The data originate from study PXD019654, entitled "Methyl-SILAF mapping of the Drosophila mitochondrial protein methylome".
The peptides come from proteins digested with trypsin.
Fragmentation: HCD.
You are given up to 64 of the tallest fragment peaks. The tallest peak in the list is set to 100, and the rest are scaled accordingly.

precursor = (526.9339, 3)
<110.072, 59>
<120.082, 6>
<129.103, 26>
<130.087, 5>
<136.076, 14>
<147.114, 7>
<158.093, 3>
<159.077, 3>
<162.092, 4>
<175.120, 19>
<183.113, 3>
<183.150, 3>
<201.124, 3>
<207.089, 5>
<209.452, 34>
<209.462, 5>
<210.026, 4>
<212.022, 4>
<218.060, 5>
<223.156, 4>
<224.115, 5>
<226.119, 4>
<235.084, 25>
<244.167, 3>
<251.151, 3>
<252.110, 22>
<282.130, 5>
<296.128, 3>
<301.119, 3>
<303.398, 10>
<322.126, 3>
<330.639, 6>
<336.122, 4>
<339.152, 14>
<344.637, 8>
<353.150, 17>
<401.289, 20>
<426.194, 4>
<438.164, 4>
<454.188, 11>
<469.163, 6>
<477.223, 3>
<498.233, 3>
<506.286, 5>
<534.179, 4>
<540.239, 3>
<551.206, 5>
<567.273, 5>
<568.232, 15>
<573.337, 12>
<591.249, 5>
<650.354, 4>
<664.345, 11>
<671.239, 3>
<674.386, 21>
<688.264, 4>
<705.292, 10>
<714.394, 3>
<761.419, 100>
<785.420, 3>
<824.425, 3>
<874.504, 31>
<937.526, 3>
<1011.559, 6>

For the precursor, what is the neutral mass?
Taking the proton mass 1.00728 off the m/z and then multiplying by 3 gives 1577.780 Da.

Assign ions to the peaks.
y7 (761.419) | imm H (110.072) | y8 (874.504) | b4²⁺ (235.084) | b2 (252.110) | y6 (674.386) | y3 (401.289) | y1 (175.120) | b6²⁺ (353.150) | b5 (568.232) | y5 (573.337) | y12²⁺ (664.345) | internal HGC(+57.02)V (454.188) | b6 (705.292) | b6-NH3²⁺ (344.637) | b4 (469.163) | y9 (1011.559) | a2 (224.115) | internal GC(+57.02) (218.060) | b5-NH3 (551.206) | y9²⁺ (506.286) | b6-NH3 (688.264) | internal HI-CO (223.156) | internal IS-H2O (183.113) | internal HI (251.151) | internal IS (201.124) | a5 (540.239) | y1-NH3 (158.093) | internal TG (159.077)

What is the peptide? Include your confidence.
{"NHGC(+57.02)VHISTGDILR": "almost certain, 99%"}

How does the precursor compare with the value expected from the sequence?
Expected m/z 526.9317; deviation +4.2 ppm.

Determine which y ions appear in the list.
y1, y3, y5, y6, y7, y8, y9 and y12.

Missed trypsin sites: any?
Missed sites: 0.